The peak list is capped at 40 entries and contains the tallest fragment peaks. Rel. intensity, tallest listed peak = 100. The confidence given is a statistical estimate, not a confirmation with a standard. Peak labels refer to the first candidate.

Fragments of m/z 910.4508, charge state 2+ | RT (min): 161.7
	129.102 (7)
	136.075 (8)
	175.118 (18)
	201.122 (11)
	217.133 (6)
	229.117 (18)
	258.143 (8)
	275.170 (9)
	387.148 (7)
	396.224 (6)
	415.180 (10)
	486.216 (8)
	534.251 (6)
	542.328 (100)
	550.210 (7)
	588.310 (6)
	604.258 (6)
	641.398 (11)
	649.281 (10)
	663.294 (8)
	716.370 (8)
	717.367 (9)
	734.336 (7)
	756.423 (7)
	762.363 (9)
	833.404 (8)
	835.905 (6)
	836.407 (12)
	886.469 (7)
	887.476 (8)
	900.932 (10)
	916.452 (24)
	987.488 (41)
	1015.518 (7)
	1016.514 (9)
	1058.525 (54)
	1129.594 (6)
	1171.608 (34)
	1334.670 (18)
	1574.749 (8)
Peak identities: 275.17 = y2, 542.33 = y5, 641.40 = y6, 756.42 = y7, 916.45 = y8, 987.49 = y9, 1058.53 = y10, 1171.61 = y11, 1334.67 = y12, 229.12 = b2, 415.18 = b4, 486.22 = b5, 649.28 = b6, 762.36 = b7, 833.40 = b8, 129.10 = y1-18, 258.14 = y2-17, 1574.75 = y15-17, 201.12 = a2, 387.15 = int. EADA, 396.22 = int. PGIQ, 136.08 = immonium Y
Candidates, best first: {"VEADAYLAAC[+57.0215]DVPGIQK": "firm, 99%"}
Mods: carbamidomethylation on C10
Chemical formula: C79H126N20O27S
Monoisotopic mass: 1818.8822 Da
Mass error: +2.7 ppm
Intensity explained: 74%
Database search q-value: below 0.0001
Order not shown by the fragments: V1-E2, A3-D4, P13-I15, Q16-K17

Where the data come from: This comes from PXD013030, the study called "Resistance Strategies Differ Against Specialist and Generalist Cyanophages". Proteins extracted in 2% SDC with sonication, reduced, alkylated and digested twice with trypsin, desalted on C18 tips; label-free reverse-phase nanoLC (180 min gradient) on a Q Exactive Plus, positive mode, top-10 HCD. The sample: organism: Synechococcus; treatment: cyanophage infection. The protease here was trypsin. The spectra were recorded with HCD fragmentation.